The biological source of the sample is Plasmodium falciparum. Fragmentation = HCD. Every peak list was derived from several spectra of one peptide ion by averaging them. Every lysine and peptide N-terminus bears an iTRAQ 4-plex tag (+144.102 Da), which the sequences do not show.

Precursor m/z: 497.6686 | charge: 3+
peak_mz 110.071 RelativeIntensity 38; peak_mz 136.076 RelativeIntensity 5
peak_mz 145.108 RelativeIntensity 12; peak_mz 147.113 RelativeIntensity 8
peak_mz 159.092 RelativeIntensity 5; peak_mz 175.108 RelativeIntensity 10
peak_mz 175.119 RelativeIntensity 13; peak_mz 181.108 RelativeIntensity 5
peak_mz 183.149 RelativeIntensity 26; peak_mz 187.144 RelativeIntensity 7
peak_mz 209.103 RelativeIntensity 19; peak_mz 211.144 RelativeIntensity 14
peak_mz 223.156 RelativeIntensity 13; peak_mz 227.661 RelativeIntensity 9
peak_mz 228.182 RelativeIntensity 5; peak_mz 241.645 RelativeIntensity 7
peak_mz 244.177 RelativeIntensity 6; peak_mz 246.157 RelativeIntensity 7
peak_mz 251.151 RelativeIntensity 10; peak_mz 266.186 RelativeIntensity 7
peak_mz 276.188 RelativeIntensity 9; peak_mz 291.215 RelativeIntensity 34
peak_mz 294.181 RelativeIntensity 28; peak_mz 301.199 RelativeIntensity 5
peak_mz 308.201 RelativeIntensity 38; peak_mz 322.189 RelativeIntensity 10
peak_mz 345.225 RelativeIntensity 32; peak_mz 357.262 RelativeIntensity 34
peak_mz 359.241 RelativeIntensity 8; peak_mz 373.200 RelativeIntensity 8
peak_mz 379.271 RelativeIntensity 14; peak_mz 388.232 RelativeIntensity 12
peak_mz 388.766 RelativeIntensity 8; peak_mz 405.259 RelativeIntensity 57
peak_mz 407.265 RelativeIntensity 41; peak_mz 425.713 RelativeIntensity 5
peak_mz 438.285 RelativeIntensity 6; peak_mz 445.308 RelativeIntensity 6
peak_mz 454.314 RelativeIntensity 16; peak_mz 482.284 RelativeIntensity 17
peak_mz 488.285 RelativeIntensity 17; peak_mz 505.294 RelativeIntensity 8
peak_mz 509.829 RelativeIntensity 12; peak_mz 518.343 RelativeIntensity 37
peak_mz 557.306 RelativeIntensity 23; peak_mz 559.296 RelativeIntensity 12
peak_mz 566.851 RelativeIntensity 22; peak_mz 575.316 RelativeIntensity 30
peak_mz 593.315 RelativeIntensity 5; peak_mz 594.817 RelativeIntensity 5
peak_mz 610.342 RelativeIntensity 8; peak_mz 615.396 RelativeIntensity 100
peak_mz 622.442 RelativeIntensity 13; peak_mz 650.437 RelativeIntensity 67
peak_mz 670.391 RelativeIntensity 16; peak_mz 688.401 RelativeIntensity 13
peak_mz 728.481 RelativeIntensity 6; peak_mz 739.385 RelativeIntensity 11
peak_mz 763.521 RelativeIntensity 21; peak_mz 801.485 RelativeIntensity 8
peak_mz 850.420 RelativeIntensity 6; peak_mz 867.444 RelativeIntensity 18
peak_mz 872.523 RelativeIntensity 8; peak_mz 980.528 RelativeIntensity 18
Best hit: VLPPVILPLNK
ID confidence: secure, 99%
Peaks accounted for: {"y1": 291.215, "y2": 405.259, "y3": 518.343, "y4": 615.396, "y4++": 308.201, "y5": 728.481, "b1": 244.177, "b2": 357.262, "b3": 454.314, "b5": 650.437, "b6": 763.521, "y2-NH3": 388.232, "a5": 622.442, "int PPV": 294.181, "int LPPV": 407.265, "intact tag": 145.108}